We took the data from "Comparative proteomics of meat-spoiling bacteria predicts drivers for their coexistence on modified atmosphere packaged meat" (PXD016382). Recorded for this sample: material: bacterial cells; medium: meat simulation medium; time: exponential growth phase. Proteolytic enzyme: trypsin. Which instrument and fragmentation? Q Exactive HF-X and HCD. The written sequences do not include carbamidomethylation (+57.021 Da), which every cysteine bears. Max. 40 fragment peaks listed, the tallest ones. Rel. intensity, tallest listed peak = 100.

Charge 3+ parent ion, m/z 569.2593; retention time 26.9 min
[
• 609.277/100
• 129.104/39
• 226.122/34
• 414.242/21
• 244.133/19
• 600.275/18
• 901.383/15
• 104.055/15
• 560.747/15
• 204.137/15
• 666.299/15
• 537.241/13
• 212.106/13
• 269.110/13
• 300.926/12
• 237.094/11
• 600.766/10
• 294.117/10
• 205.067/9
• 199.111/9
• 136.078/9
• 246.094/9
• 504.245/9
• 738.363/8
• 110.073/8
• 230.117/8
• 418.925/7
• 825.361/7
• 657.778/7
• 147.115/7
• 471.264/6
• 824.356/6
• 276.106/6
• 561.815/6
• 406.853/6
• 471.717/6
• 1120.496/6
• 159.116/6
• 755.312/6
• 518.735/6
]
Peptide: GSVMNPNDH[Oxidation]PHGGGEGK
Conf.: more likely than not
Neutral mass: 1704.756 Da
Matched peaks:
ion	m/z
y12(2+)	609.277
y1-18	129.104
b3-18	226.122
b3	244.133
y12-18(2+)	600.275
imm. M	104.055
y11(2+)	560.747
y2	204.137
y13(2+)	666.299
internal NP	212.106
y12-17(2+)	600.766
internal MN	246.094
y6	504.245
y8	738.363
imm. H	110.073
y1	147.115
y11	1120.496